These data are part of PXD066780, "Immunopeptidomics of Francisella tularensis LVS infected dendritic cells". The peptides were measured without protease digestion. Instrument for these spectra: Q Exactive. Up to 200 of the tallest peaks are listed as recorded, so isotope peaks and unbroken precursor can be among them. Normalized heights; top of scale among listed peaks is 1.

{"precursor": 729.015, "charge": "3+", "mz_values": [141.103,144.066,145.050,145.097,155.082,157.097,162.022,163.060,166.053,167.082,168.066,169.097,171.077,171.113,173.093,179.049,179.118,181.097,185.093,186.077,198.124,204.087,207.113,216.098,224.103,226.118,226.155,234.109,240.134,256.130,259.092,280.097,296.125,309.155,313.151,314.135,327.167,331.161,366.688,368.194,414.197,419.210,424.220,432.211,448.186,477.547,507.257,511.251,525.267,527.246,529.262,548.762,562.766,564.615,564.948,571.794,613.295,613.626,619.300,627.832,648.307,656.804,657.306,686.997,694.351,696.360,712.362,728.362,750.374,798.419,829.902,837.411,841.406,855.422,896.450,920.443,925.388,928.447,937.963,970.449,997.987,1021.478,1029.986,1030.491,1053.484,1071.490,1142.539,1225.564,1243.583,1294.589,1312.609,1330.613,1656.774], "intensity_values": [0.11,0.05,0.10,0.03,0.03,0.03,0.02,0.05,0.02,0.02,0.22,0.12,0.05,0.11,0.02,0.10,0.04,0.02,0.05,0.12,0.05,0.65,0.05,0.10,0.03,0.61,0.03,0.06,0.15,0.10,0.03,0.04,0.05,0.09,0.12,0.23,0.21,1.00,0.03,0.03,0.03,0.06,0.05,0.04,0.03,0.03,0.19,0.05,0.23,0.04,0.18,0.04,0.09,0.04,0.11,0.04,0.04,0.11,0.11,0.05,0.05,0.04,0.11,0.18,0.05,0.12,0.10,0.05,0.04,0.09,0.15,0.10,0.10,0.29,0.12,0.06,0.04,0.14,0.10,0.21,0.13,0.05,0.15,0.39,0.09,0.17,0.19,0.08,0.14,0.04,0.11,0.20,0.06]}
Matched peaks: 234.11 y2 | 331.16 y3 | 432.21 y4 | 529.26 y5 | 855.42 y9 | 226.16 b2 | 712.36 b7 | 841.41 b8 | 970.45 b9 | 1071.49 b10 | 1142.54 b11 | 1243.58 b12 | 1330.61 b13 | 1656.77 b17 | 216.10 y2-H2O | 313.15 y3-H2O | 314.14 y3-NH3 | 414.20 y4-H2O | 511.25 y5-H2O | 837.41 y9-H2O | 240.13 b5-NH3 2+ | 694.35 b7-H2O | 1053.48 b10-H2O | 527.25 b10-H2O 2+ | 562.77 b11-H2O 2+ | 1225.56 b12-H2O | 613.30 b12-H2O 2+ | 1312.61 b13-H2O | 656.80 b13-H2O 2+ | 141.10 internal-PA-CO | 145.10 internal-TA-CO | 155.08 internal-TA-H2O | 157.10 internal-SP-CO | 167.08 internal-SP-H2O | 169.10 internal-PA | 173.09 internal-TA | 185.09 internal-SP | 198.12 internal-PQ-CO | 226.12 internal-PQ | 256.13 internal-SPA | 259.09 internal-EE | 309.16 internal-TPQ-H2O | 327.17 internal-TPQ | 368.19 internal-PAAQ | 424.22 internal-PTPQ | 525.27 internal-PAASPT
Leading candidate: KPAAQSEEETATSPAASPTPQS
Confidence: 0.99
PTMs: none
Chemical formula: C90H145N25O38
Monoisotopic mass: 2184.0182 Da
Matched intensity: 56%
Bond coverage: 12 of 21
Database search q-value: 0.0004
Protein: Eukaryotic translation initiation factor 3 subunit B (Eif3b, Q8JZQ9)
Location: 63-84
Order not fixed by the main ion series: K1-P2, A3-E7, P14-S17, Q21-S22